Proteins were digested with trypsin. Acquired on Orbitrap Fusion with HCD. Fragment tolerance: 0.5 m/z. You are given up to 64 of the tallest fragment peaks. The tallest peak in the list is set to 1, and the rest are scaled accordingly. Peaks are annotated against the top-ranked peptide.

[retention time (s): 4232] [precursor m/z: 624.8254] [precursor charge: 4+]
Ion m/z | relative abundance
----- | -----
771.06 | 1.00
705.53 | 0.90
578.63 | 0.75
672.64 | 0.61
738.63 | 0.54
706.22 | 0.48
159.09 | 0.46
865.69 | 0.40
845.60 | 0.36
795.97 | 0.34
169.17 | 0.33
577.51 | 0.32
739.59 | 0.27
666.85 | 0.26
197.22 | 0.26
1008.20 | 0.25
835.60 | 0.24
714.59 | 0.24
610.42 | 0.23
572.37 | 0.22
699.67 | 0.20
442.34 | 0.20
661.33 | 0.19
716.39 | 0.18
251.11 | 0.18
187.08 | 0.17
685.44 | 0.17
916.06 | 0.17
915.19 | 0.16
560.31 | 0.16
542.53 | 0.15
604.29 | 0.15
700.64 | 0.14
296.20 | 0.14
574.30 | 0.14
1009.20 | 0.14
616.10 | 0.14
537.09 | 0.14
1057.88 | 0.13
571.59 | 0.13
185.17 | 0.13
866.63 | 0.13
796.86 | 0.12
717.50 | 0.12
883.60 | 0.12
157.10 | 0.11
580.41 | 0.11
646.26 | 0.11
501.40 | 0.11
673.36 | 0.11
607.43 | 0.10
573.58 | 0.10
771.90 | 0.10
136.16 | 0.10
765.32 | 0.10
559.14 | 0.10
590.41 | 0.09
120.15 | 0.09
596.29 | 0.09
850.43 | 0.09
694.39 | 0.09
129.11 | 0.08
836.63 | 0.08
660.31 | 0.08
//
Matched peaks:
- y4, 501.40
- y5, 572.37
- y6, 685.44
- y8, 883.60
- y8^2, 442.34
- y11^2, 646.26
- y15^2, 865.69
- y15^3, 577.51
- y16^2, 915.19
- y17^2, 1008.20
- y18^2, 1057.88
- y18^3, 705.53
- y20^3, 771.06
- b2, 187.08
- y1-H2O, 157.10
- y17^3 or b12-H2O^2, 672.64
- y19^3 or b13^2, 738.63
- imm(W), 159.09
Sequences that fit:
- DAPVVWVHDGERDHPTIALVNR | near certain, 99%
Modifications: none; Calculated mass: 2495.2670 Da; Explained intensity: 42%; Bonds covered: 10 of 21; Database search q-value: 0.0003; Measured neutral mass: 2495.272 Da